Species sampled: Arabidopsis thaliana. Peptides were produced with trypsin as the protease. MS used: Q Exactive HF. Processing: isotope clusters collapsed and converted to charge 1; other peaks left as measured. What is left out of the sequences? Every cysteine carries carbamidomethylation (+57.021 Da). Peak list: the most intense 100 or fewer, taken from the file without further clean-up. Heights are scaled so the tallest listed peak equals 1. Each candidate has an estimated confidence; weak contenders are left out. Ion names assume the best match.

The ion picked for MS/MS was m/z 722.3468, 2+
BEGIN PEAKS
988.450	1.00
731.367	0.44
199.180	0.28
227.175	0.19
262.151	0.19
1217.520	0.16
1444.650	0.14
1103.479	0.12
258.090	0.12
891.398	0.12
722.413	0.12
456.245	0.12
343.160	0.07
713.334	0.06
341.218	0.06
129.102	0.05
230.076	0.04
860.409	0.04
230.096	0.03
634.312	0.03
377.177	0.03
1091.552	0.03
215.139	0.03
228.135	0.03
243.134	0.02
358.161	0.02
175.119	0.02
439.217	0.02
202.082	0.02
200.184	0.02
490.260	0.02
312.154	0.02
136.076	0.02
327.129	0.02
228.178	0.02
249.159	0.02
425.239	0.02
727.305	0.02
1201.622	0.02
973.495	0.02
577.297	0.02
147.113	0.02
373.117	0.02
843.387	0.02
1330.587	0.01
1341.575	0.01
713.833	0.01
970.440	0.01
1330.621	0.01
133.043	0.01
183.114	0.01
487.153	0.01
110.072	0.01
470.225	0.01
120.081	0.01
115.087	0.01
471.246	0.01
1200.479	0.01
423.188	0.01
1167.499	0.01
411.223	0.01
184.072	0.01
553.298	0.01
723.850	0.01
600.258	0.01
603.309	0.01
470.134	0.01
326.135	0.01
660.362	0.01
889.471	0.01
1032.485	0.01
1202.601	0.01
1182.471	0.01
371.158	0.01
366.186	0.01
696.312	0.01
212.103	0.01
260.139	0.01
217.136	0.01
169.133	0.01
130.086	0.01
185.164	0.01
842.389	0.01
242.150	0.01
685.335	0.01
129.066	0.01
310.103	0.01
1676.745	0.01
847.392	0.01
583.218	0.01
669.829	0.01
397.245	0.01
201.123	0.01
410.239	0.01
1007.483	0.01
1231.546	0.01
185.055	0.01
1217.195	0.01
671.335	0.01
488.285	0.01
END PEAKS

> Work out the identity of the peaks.
immonium C(cam) at 133.043, y1 at 175.119, int(SL-H2O) at 183.114, a2 at 199.180, a2 M+1 at 200.184, int(SL) at 201.123, int(ND-CO) at 202.082, b2 at 227.175, int(LN) at 228.135, b2 M+1 at 228.178, int(ND) at 230.076, int(PC-CO) at 230.096, int(PC) at 258.090, y2 at 262.151, int(NDP) at 327.129, b3 at 341.218, int(LND) at 343.160, y7²⁺ at 366.186, int(DPC) at 373.117, y3 at 377.177, b4-NH3 at 439.217, b4 at 456.245, int(PGSLD) at 470.225, y4 at 490.260, b5 at 553.298, y5 at 577.297, y11-H2O²⁺ at 600.258, y6 at 634.312, a6 at 685.335, b6 at 713.334, y7 at 731.367, y8 at 891.398, y9-H2O at 970.440, y9 at 988.450, y10 at 1103.479, y11 at 1217.520

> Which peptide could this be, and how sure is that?
1) LLNDPCPGSLDSR: confident, 99%

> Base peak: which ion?
m/z 988.450 is labelled y9, which refers to the last 9 residues (PCPGSLDSR), charge 1+.

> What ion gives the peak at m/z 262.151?
That peak, m/z 262.151, is y2: the last 2 residues (SR), charge 1+.